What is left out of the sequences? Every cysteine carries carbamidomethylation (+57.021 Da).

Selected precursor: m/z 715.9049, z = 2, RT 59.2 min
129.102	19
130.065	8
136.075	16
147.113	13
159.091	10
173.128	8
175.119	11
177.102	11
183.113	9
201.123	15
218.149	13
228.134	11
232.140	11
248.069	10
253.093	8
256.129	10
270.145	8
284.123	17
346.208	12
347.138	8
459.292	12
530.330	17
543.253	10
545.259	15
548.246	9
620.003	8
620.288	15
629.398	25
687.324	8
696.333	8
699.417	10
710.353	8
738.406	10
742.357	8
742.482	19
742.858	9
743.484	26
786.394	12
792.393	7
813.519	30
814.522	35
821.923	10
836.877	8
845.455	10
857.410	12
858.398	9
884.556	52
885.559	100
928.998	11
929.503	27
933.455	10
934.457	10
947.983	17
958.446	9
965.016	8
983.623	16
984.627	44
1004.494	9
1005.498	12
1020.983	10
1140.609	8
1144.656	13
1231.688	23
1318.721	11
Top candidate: LSSCVAALVALQAK
Certainty: 0.99
Modifications: only the fixed ones
Precursor error: -0.7 ppm
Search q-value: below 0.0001
Source protein: Zinc finger protein 592 (ZNF592, Q92610)
Taxon: Homo sapiens
Precursor neutral mass: 1429.795 Da
Ion assignments: 884.556 is y9 | 813.519 is y8 | 629.398 is y6 | 129.102 is y1-H2O | 742.482 is y7 | 530.330 is y5 | 983.623 is y10 | 201.123 is b2 | 147.113 is y1 | 218.149 is y2 | 346.208 is y3 | 459.292 is y4 | 183.113 is b2-H2O | 270.145 is b3-H2O | 347.138 is int. SCV | 173.128 is a2

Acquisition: The biological material was derived from Homo sapiens. Sample conditions: strain: JVM2; material: nuclear protein extract; genotype: BioID2-SOX11 fusion; treatment: doxycycline 0.1 ug/mL and biotin 50 uM; time: 24 h; extract: streptavidin pull-down of biotinylated proteins. Peptides were produced with trypsin as the protease. Fragmentation by HCD; spectra measured on Orbitrap Fusion Lumos.